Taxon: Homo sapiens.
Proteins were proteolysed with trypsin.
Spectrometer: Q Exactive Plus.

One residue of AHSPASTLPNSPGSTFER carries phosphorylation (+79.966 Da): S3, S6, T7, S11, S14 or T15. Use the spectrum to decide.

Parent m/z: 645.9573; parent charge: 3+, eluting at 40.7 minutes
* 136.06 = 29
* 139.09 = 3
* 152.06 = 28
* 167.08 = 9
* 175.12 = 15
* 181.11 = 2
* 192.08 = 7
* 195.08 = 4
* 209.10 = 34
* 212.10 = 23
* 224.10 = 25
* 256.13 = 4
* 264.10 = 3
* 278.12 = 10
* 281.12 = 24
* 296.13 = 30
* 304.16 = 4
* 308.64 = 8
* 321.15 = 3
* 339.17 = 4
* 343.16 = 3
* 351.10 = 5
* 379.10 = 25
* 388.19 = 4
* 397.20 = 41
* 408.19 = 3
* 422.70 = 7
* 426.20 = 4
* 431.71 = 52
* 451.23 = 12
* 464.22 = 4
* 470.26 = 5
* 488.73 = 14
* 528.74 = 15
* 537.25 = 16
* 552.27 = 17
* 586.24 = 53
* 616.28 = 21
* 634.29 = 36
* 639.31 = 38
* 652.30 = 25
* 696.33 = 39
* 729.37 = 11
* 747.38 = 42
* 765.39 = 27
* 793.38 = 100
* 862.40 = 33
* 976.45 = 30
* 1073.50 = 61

S11 bears the modification, and the peptide is AHSPASTLPNS(ph)PGSTFER. What is seen for y(7)(2+) at 397.20, y(6) at 696.33 and y(7) at 793.38 fits S11 and does not fit S14. y(10)(2+) at 586.24, b(7) at 652.30 and b(8) at 765.39 will fit S11 but will not fit T7. Putting the modification on S11 matches y(7)(2+) at 397.20, y(6) at 696.33 and y(7) at 793.38; putting it on T15 does not.

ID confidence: 99%
Fragment matches:
m/z 175.12: y(1)
m/z 181.11: a(2)
m/z 209.10: b(2)
m/z 212.10: internal PN
m/z 256.13: internal SPA
m/z 278.12: b(3)-H2O
m/z 296.13: b(3)
m/z 304.16: y(2)
m/z 343.16: internal SPAS
m/z 379.10: internal PNS(ph)
m/z 388.19: y(7)-H2O(2+)
m/z 397.20: y(7)(2+)
m/z 431.71: y(8)-H3PO4(2+)
m/z 451.23: y(3)
m/z 464.22: b(5)
m/z 470.26: internal PASTL
m/z 488.73: y(9)-H3PO4(2+)
m/z 537.25: y(10)-H3PO4(2+)
m/z 552.27: y(4)
m/z 586.24: y(10)(2+)
m/z 634.29: b(7)-H2O
m/z 639.31: y(5)
m/z 652.30: b(7)
m/z 696.33: y(6)
m/z 747.38: b(8)-H2O
m/z 765.39: b(8)
m/z 793.38: y(7)
m/z 862.40: y(8)-H3PO4
m/z 976.45: y(9)-H3PO4
m/z 1073.50: y(10)-H3PO4